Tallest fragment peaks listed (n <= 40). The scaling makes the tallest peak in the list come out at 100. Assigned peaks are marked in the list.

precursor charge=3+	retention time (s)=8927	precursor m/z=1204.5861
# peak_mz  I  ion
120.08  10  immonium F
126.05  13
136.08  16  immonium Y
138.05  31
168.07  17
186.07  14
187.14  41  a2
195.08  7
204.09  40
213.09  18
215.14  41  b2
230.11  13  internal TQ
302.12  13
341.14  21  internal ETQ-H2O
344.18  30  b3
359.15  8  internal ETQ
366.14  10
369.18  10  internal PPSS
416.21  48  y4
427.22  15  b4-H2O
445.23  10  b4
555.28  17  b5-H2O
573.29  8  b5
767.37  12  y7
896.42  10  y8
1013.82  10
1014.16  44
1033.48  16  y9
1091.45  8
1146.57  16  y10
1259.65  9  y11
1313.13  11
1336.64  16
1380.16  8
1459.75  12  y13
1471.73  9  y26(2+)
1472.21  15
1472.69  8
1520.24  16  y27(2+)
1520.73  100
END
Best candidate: TLETQPPSSPFAC(+57.02)MDLTYISLLLHEFGFPGDK, 90%
Modifications: carbamidomethylation on C13
Molecular formula: C165H247N37O50S2
Precursor mass error: +0.0 ppm
Protein's organism: Mus musculus
Stretches of unproven order: T1-L2, P7-I19, S20-L21, F26-F28, P29-K32

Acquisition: Species: Mus musculus. Sample details: genotype: wild type; material: intestine; extract: integral membrane fraction (carbonate-extracted); time: adult. Digestion was done with trypsin.